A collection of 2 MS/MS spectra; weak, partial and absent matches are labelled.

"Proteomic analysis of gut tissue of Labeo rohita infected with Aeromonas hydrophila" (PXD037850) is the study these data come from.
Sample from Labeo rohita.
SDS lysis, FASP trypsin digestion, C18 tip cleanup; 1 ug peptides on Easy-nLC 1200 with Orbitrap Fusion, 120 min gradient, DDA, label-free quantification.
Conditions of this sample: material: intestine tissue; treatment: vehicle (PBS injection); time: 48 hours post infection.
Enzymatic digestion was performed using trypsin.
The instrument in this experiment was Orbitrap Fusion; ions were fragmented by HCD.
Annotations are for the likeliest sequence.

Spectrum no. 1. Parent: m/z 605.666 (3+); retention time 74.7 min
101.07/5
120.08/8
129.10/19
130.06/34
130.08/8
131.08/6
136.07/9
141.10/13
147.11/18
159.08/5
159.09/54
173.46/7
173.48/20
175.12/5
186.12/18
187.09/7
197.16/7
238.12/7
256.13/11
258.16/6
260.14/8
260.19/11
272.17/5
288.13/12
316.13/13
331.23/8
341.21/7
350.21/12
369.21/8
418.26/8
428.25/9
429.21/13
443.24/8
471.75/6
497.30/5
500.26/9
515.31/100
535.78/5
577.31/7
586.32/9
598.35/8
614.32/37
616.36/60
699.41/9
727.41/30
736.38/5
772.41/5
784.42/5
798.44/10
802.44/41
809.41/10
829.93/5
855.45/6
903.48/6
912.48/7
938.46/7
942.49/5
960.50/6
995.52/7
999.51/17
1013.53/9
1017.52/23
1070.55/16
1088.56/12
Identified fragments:
147.11  y1
260.19  y2
331.23  y3
418.26  y4
515.31  y5
258.16  y5++
616.36  y6
802.44  y7
903.48  y8
960.50  y9
1017.52  y10
1088.56  y11
186.12  b1
428.25  b3
614.32  b4
727.41  b5
798.44  b6
912.48  b8
1013.53  b9
129.10  y1-H2O
130.08  y1-NH3
497.30  y5-H2O
598.35  y6-H2O
784.42  y7-H2O
443.24  y8-H2O++
942.49  y9-H2O
471.75  y9-H2O++
999.51  y10-H2O
500.26  y10-H2O++
1070.55  y11-H2O
535.78  y11-H2O++
141.10  b2-H2O++
995.52  b9-H2O
699.41  a5
131.08  int(GT-CO)
159.08  int(GT)
238.12  int(PSA-H2O)
256.13  int(PSA)
260.14  int(TW-CO)
288.13  int(TW)
316.13  int(EW)
369.21  int(PSAL)
429.21  int(LEW)
159.09  immonium W
Assignment: [+57.0215]-KLEWIAGGTWTPSALK
ID confidence: 0.80
Other contenders: K[+57.0215]LEWIAGGTWTPSALK, 0.05
The site of the modification is ambiguous.

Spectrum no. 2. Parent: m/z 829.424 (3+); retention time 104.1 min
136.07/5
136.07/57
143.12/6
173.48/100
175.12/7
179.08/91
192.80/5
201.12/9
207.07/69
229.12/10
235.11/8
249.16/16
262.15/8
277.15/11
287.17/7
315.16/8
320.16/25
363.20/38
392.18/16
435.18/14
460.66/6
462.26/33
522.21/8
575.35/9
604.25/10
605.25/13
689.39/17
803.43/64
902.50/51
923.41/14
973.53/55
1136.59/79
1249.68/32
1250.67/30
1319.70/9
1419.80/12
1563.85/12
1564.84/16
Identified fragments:
175.12  y1
262.15  y2
363.20  y3
462.26  y4
575.35  y5
689.39  y6
803.43  y7
902.50  y8
973.53  y9
1136.59  y10
1249.68  y11
1419.80  y13
1563.85  y15
207.07  b1
320.16  b2
435.18  b3
522.21  b4
923.41  b8
605.25  b5-H2O
179.08  a1
201.12  int(VT)
229.12  int(LD)
235.11  int(YA)
249.16  int(IY-CO)
277.15  int(IY)
315.16  int(GSGI)
136.07  immonium Y
1564.84  y15 M+1
Assignment: [+43.0058]-YLDSTSNVGSGIIYAVNNIVTSR
ID confidence: 0.90